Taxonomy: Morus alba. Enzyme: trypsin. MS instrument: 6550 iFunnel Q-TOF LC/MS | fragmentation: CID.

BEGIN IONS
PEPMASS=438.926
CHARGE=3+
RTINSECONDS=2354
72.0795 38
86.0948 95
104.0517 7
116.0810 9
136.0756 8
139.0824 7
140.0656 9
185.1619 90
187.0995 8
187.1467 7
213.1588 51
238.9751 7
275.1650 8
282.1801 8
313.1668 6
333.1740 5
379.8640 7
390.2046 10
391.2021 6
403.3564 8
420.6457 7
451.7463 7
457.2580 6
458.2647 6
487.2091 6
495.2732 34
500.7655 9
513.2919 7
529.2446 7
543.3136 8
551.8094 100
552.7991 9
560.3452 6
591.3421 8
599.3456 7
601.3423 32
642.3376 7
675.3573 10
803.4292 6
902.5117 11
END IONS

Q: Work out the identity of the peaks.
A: y5 at 560.3452, y6 at 675.3573, y7 at 803.4292, y8 at 902.5117, y8++ at 451.7463, y9++ at 495.2732, y10++ at 551.8094, y11++ at 601.3423, b2 at 213.1588, y5-NH3 at 543.3136, a2 at 185.1619, immonium V at 72.0795, immonium L/I at 86.0948

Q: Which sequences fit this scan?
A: IVISVQDKDGLK
Posterior probability: 0.99

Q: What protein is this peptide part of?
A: Rad60/SUMO-like domain-containing protein (L484_017340, W9RRP1, Morus notabilis), residues 150 to 161.

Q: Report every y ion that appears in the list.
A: y5, y6, y7, y8, y9, y10 and y11.